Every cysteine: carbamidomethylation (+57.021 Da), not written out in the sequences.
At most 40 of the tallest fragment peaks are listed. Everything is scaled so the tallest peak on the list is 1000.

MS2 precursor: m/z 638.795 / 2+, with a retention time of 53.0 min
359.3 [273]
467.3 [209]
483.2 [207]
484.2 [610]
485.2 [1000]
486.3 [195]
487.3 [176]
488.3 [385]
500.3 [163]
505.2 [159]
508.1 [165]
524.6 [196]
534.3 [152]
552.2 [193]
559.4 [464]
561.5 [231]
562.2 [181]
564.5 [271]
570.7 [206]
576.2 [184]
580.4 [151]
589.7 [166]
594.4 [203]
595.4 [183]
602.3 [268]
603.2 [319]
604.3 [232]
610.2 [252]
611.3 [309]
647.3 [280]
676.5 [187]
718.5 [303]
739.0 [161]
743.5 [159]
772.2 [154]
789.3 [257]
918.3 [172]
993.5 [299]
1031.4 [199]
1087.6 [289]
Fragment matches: 359.3 = y3, 488.3 = y4, 559.4 = y5, 743.5 = y7, 1087.6 = y10, 534.3 = b4, 647.3 = b5, 718.5 = b6, 789.3 = b7, 918.3 = b8, 1031.4 = b9, 772.2 = b7-NH3
Proposed peptide: [Acetyl]-M[Oxidation]DDNLAAEIAR, 99%
Matched intensity: 30%; Bond coverage: 7 of 10; Precursor neutral mass: 1275.575 Da; Order not shown by the fragments: D2-N4, A10-R11

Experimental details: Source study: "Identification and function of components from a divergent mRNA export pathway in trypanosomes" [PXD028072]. Species of origin: Trypanosoma cruzi Dm28c. Experimental condition: strain: Dm28c; treatment: pull-down bait TceIF4AIII. The peptides result from digestion with trypsin. Instrument | LTQ Orbitrap XL ETD. Fragment masses are of low resolution, good to about 0.5 m/z.